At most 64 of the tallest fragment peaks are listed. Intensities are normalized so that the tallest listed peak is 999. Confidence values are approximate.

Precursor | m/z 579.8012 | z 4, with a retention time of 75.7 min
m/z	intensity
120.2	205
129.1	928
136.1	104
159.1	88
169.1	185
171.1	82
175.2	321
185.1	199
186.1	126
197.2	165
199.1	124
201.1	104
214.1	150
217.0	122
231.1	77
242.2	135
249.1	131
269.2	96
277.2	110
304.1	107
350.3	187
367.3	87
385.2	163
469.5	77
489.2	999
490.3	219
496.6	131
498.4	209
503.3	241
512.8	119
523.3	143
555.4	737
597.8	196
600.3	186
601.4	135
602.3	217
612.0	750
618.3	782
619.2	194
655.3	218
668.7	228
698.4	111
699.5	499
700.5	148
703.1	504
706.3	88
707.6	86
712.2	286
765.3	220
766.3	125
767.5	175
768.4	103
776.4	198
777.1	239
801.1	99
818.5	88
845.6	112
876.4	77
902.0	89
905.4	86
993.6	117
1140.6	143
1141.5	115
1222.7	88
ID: LGLKPDDRVDLISEFEGQER
Confidence: 99%
Mods: none
Precursor error: -0.0 ppm
Explained intensity: 45%
Bond coverage: 10 of 19
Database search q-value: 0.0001
Measured neutral mass: 2315.176 Da
Residues whose order the peaks leave open: L1-G2, L3-D10, G17-Q18
Peak assignments: 120.2 = imm(F) | 171.1 = b2 | 175.2 = y1 | 304.1 = y2 | 489.2 = y4 | 490.3 = y4 isotope | 555.4 = b10 2+ | 600.3 = y5-H2O | 612.0 = b11 2+ | 618.3 = y5 | 619.2 = y5 isotope | 668.7 = b12 2+ | 712.2 = b13 2+ | 765.3 = y6 | 766.3 = y6 isotope | 767.5 = b14-H2O 2+ | 776.4 = b14 2+ | 876.4 = y7-H2O | 905.4 = b16-H2O 2+ | 1222.7 = b11

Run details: Sample source (organism): Mycolicibacterium smegmatis. Sample details: material: whole cells; medium: Middlebrook 7H9; time: mid-exponential phase (OD600 0.8); genotype: nagA deletion mutant. Protein digestion was performed with trypsin. These spectra were measured on Orbitrap Fusion. Fragment m/z values are accurate only to about 0.5.